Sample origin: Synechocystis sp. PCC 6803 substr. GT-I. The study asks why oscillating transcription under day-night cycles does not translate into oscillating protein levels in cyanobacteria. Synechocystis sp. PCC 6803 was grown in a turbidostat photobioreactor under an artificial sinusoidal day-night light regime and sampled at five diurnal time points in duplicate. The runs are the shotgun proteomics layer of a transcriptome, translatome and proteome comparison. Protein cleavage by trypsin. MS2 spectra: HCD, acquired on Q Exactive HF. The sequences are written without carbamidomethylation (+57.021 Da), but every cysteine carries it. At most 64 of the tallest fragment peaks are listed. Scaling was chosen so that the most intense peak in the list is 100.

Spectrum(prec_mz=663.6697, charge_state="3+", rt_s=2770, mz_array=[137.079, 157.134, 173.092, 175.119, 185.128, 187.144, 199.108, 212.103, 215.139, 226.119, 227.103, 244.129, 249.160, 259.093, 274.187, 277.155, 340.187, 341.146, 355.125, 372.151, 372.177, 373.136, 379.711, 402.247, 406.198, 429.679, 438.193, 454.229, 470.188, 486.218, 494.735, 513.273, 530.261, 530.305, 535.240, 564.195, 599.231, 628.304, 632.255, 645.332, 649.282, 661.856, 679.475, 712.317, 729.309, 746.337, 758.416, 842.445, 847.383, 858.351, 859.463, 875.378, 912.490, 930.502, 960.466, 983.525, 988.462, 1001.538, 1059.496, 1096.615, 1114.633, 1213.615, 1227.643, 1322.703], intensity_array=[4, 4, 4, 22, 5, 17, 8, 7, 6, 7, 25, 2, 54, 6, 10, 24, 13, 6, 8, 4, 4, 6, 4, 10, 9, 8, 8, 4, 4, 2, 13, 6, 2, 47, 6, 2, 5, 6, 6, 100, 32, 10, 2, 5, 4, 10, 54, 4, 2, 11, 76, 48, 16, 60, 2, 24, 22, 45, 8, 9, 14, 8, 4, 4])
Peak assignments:
  175.119 y1+ +R
  274.187 y2+ +V
  402.247 y3+ +Q
  530.305 y4+ +Q
  645.332 y5+ +D
  758.416 y6+ +I
  379.711 y6++
  859.463 y7+ +T
  930.502 y8+ +A
  1001.538 y9+ +A
  277.155 b2+ +YL
  406.198 b3+ +E
  535.240 b4+ +E
  649.282 b5+ +N
  746.337 b6+ +P
  875.378 b7+ +E
  988.462 b8+ +I
  1059.496 b9+ +A
  513.273 y4-NH3+
  628.304 y5-NH3+
  842.445 y7-NH3+
  912.490 y8-H2O+
  983.525 y9-H2O+
  1096.615 y10-H2O+
  1322.703 y12-H2O+
  661.856 y12-H2O++
  632.255 b5-NH3+
  729.309 b6-NH3+
  858.351 b7-NH3+
  249.160 a2+
  847.383 a7+
  960.466 a8+
  157.134 internal IA-CO
  173.092 internal AT
  185.128 internal IA
  187.144 internal TI-CO
  199.108 internal PE-CO
  212.103 internal NP
  215.139 internal TI
  226.119 internal AAT-H2O
  227.103 internal PE
  244.129 internal AAT
  259.093 internal EE
  340.187 internal PEI
  341.146 internal ENP
  355.125 internal EEN-H2O
  372.151 internal DQQ
  372.177 internal LEE
  373.136 internal EEN
  454.229 internal NPEI
  470.188 internal EENP
  486.218 internal LEEN
Rank 1: YLEENPEIAATIDQQVR
ID confidence: confident, 99%
Other possibilities: n/a
Modified residues: none | Elemental formula: C86H137N23O31 | Mass error: +1.1 ppm | Share of listed intensity explained: 92% | Backbone bonds with an ion: 15 of 16 | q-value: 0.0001 | Protein: Protein RecA (recA, P74737) | Location: 311-327 | Order not shown by the fragments: Y1-L2